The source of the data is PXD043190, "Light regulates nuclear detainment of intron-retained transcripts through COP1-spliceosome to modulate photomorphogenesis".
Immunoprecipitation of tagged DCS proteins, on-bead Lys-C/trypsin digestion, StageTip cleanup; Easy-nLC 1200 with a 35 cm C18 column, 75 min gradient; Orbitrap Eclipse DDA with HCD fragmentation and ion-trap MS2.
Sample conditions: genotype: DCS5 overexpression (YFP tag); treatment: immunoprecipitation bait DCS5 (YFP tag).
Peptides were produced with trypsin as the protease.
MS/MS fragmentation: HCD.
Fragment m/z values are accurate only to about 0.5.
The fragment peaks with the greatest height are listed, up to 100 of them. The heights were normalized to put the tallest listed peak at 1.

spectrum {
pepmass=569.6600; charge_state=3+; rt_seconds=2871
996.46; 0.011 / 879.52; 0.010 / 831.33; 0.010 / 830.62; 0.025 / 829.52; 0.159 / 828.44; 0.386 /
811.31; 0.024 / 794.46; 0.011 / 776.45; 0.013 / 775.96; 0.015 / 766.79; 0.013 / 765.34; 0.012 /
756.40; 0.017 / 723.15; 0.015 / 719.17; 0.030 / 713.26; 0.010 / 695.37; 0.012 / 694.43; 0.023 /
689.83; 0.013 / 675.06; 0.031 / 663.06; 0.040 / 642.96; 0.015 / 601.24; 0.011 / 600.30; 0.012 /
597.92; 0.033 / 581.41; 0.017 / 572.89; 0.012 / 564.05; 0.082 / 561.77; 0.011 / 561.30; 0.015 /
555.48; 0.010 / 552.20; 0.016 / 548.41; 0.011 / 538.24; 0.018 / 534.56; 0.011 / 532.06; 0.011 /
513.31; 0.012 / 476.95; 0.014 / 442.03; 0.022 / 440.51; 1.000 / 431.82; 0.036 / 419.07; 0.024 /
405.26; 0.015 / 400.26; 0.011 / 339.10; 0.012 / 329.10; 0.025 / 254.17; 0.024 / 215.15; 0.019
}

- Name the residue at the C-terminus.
  Arginine [R].

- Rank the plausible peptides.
  NRIESLDPALLRPGR
Confidence in the match: 99%

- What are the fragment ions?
  254.17 b2-NH3 | 329.10 y3 | 440.51 y8++ | 442.03 y12+++ | 564.05 p-H2O+++ | 597.92 y11++ | 694.43 y6-NH3 | 695.37 y6-NH3 isotope | 719.17 y13++ | 811.31 b7-NH3 | 828.44 b7 | 829.52 b7 isotope

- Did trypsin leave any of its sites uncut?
  After R2; 1 in total.

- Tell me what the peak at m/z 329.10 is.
  The m/z 329.10 peak is y3, meaning the last 3 residues (PGR), charge 1+.

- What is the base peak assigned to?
  That's y8++ at m/z 440.51, in other words the last 8 residues (PALLRPGR), charge 2+.